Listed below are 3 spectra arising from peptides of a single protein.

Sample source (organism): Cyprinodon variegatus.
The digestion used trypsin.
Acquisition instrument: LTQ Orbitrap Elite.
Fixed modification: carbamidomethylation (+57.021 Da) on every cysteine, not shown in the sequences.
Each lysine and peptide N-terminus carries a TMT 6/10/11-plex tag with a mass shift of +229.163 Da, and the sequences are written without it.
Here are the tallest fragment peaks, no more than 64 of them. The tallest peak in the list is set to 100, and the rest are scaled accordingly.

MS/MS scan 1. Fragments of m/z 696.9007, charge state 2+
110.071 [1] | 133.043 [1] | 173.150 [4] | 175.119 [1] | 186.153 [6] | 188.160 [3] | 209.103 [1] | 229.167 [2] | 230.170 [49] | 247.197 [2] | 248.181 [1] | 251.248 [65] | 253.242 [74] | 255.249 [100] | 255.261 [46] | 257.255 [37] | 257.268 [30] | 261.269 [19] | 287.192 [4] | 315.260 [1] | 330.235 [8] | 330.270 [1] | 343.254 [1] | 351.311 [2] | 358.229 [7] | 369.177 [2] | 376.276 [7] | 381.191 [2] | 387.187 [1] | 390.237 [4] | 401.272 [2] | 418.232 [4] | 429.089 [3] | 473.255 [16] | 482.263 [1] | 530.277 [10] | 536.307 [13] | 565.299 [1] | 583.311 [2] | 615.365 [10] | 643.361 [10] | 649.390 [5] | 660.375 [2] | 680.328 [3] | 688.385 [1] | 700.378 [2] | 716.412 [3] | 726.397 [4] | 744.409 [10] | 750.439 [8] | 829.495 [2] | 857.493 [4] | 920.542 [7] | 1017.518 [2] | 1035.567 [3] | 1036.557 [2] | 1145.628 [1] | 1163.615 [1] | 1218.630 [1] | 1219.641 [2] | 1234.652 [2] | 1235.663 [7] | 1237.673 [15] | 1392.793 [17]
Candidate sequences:
  QDGLTLCK	firm
Marked peaks: [(133.043, "Imm-C(cam)"), (230.170, "intact tag"), (330.235, "a1"), (358.229, "b1"), (376.276, "y1"), (473.255, "b2"), (530.277, "b3"), (536.307, "y2"), (615.365, "a4"), (643.361, "b4"), (649.390, "y3"), (688.385, "prec-17^2"), (716.412, "a5"), (726.397, "b5-18"), (744.409, "b5"), (750.439, "y4"), (829.495, "a6"), (857.493, "b6"), (920.542, "y6"), (1017.518, "b7"), (1035.567, "y7"), (1392.793, "prec")]

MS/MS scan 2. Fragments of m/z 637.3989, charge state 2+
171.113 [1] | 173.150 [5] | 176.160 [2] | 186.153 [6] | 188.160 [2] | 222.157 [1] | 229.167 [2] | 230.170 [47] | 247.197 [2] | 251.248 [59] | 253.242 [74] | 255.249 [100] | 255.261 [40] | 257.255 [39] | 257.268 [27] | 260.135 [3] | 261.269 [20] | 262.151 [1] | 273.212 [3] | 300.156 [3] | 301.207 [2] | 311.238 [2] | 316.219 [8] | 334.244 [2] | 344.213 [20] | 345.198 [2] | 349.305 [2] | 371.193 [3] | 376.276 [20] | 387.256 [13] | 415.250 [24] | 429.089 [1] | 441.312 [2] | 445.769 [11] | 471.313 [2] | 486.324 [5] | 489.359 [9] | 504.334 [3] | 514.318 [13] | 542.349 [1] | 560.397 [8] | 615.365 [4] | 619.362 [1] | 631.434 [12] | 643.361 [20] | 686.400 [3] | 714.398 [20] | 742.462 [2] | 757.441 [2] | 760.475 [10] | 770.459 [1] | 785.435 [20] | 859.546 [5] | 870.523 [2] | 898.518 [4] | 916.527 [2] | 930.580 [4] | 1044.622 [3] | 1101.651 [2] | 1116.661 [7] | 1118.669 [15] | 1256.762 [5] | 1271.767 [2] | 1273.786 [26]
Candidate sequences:
  NAVEAAIK	firm
Marked peaks: [(230.170, "intact tag"), (300.156, "internal AVE"), (316.219, "y4^2"), (344.213, "b1"), (371.193, "internal AVEA"), (376.276, "y1"), (387.256, "a2"), (415.250, "b2"), (486.324, "a3"), (489.359, "y2"), (514.318, "b3"), (560.397, "y3"), (615.365, "a4"), (631.434, "y4"), (643.361, "b4"), (686.400, "a5"), (714.398, "b5"), (742.462, "y5-18"), (757.441, "a6"), (760.475, "y5"), (785.435, "b6"), (859.546, "y6"), (870.523, "a7"), (898.518, "b7"), (930.580, "y7"), (1273.786, "prec")]

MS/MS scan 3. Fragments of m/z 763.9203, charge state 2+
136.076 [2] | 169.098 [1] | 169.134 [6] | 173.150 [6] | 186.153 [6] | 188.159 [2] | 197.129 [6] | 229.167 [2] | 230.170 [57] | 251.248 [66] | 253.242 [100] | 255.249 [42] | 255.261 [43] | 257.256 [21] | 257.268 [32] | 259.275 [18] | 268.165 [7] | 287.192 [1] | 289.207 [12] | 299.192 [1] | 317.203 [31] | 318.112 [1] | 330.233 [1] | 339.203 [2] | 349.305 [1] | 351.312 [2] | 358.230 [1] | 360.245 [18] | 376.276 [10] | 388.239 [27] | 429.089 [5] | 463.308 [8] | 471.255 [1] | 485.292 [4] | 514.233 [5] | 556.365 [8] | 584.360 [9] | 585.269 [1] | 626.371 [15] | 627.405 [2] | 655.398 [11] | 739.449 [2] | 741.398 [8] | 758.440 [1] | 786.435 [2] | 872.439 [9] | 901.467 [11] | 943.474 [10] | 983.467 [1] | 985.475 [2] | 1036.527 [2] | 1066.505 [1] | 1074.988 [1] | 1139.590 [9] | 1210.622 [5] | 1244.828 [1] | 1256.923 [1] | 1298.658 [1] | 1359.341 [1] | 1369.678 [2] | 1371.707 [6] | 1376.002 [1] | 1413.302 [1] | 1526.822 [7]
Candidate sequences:
  SAPVAMDYSK	firm
Marked peaks: [(136.076, "Imm-Y"), (230.170, "intact tag"), (268.165, "internal APV"), (289.207, "a1"), (317.203, "b1"), (318.112, "internal AMD"), (339.203, "internal APVA"), (360.245, "a2"), (376.276, "y1"), (388.239, "b2"), (463.308, "y2"), (485.292, "b3"), (514.233, "internal PVAMD"), (556.365, "a4"), (584.360, "b4"), (626.371, "y3"), (627.405, "a5"), (655.398, "b5"), (741.398, "y4"), (758.440, "a6"), (786.435, "b6"), (872.439, "y5"), (901.467, "b7"), (943.474, "y6"), (1139.590, "y8"), (1526.822, "prec")]

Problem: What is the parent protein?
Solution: Aldehyde dehydrogenase 16 family, member A1 (A0A3Q2FW60).

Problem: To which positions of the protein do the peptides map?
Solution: QDGLTLCK (245-252), SAPVAMDYSK (475-484), NAVEAAIK (546-553).

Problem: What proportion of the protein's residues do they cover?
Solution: 26 of 788 residues covered (3%).